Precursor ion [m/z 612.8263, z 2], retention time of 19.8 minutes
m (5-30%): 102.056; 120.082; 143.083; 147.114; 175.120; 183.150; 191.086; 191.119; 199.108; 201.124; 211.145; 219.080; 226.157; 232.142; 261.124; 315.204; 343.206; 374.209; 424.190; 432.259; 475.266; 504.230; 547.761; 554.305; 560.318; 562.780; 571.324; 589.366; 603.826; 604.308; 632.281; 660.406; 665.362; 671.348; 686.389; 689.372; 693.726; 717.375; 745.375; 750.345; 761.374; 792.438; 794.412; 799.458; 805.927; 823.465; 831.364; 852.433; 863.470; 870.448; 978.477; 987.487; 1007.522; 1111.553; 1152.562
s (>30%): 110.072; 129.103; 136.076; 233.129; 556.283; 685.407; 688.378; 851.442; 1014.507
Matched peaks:
556.28 y9++
851.44 y7
1014.51 y8
136.08 immonium Y
688.38 y6
233.13 PY-CO internal
183.15 a2
1111.55 y9
560.32 y5
211.15 b2
261.12 PY internal
175.12 y1
603.83 parent-H2O++
432.26 y4
424.19 PYY internal
232.14 y2
201.12 SL internal
671.35 y6-NH3
374.21 b3
604.31 parent-NH3++
Candidate: LPYYQQSLGR
Probability: 99%
Other candidates: none close
Molecular formula: C56H85N15O16
Calculated mass: 1223.6299 Da
Precursor error: +6.7 ppm
Intensity explained: 51%
Bonds covered: 8 of 9
Observed mass: 1223.638 Da
Order not shown by the fragments: S7-L8

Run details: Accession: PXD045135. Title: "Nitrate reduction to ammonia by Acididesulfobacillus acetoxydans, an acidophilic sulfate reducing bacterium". Source species: Acididesulfobacillus acetoxydans. Recorded for this sample: strain: DSM 29876; material: cells; medium: anoxic basal medium with glycerol and yeast extract; time: mid-exponential phase; treatment: nitrate as electron acceptor (20 mM nitrate). Digestion: trypsin. How were the spectra acquired? On Orbitrap Exploris 480, using HCD.